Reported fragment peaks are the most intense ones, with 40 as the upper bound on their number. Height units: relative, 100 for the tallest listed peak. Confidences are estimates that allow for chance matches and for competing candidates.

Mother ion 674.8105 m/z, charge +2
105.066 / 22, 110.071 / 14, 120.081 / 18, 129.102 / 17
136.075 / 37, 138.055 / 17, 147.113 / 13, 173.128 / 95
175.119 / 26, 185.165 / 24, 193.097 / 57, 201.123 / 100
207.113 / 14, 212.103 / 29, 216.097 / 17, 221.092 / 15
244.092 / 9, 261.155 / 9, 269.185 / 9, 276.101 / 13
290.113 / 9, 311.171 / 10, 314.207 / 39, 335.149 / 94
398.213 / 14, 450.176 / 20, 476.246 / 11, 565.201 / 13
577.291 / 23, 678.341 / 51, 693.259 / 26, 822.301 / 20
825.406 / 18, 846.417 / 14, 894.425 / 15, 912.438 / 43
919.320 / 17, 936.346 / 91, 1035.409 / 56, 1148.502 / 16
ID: SLLVNEQDDC(+57.02)R
Probability correct: 0.99
Also possible: none
Modifications: carbamidomethylation on C10 | Chemical formula: C53H89N17O22S | Monoisotopic mass: 1347.6089 Da | Bond coverage: 9 of 10 | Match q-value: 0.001 | From protein: ESF1 domain-containing protein (A0A5K4FFU6) | Residues: 42-52 | Neutral mass: 1347.606 Da | Residues the ladder does not order: S1-L2
Assignments: 173.128 is a2 | 175.119 is y1 | 201.123 is b2 | 216.097 is NE-CO internal | 244.092 is NE internal | 314.207 is b3 | 335.149 is y2 | 450.176 is y3 | 565.201 is y4 | 693.259 is y5 | 822.301 is y6 | 919.320 is y7-NH3 | 936.346 is y7 | 1035.409 is y8 | 1148.502 is y9

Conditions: Sampled organism(s): Schistosoma mansoni. Conditions of this sample: material: male posterior third (back end); time: adult, 45 days after mouse infection; sex: male. Cleavage enzyme: trypsin.